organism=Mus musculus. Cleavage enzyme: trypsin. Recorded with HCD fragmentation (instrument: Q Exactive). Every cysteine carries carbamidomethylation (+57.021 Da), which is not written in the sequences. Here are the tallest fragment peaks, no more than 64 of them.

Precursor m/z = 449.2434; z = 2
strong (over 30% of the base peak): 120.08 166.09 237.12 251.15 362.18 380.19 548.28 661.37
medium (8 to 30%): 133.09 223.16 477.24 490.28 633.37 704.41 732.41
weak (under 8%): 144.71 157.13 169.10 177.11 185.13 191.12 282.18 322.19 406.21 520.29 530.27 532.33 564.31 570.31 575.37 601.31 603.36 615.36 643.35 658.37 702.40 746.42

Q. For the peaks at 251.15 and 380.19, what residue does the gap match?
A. gap=129.04; residue=glutamate (E); residue mass=129.04

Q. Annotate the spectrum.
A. y1 +F at 166.09 | y2 +A at 237.12 | b2 +HL at 251.15 | b3 +E at 380.19 | b4 +P at 477.24 | b5 +A at 548.28 | b6 +L at 661.37 | b7 +A at 732.41 | b3-18 at 362.18 | b5-18 at 530.27 | b6-18 at 643.35 | a2 at 223.16 | a5 at 520.29 | a6 at 633.37 | a7 at 704.41 | internal AL-28 at 157.13 | internal PA at 169.10 | internal AL at 185.13 | internal PAL at 282.18 | imm. F at 120.08

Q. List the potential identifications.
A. HLEPALAF
Estimated confidence: 99%

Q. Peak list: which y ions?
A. y1 and y2.

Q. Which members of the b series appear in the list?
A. b2, b3, b4, b5, b6 and b7.

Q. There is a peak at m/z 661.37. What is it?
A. m/z 661.37 represents b6, namely the first 6 residues (HLEPAL), charge 1+.